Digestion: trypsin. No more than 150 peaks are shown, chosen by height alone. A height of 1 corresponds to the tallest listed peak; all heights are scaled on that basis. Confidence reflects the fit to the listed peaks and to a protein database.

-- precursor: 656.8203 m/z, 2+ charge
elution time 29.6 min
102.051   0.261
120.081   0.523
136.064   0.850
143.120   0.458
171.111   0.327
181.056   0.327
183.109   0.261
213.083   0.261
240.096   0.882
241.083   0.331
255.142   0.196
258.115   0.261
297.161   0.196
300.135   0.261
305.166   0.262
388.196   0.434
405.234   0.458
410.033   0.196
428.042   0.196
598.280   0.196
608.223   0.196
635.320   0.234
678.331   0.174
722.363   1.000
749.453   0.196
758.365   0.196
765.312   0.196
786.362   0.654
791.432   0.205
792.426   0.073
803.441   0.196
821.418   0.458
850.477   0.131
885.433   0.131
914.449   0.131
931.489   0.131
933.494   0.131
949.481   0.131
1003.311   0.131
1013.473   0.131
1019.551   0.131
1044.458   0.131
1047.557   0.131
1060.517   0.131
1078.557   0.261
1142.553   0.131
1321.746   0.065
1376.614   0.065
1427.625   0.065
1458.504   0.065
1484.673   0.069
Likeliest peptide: AVEQVSTEM(ox)FR
How sure: confident
Mods: oxidation on M9
Elemental formula: C55H89N15O20S
Calculated mass: 1311.6129 Da
Mass error: +10.0 ppm
Explained intensity: 34%
Bond coverage: 5 of 10
Observed mass: 1311.626 Da
Peak annotations: 120.081 [imm F] | 143.120 [a(2)] | 171.111 [b(2)] | 305.166 [y(2)-NH3] | 405.234 [y(3)-CH4SO] | 598.280 [y(4)] | 635.320 [y(5)-CH4SO] | 722.363 [y(6)-CH4SO] | 786.362 [y(6)] | 885.433 [y(7)] | 1013.473 [y(8)] | 1142.553 [y(9)]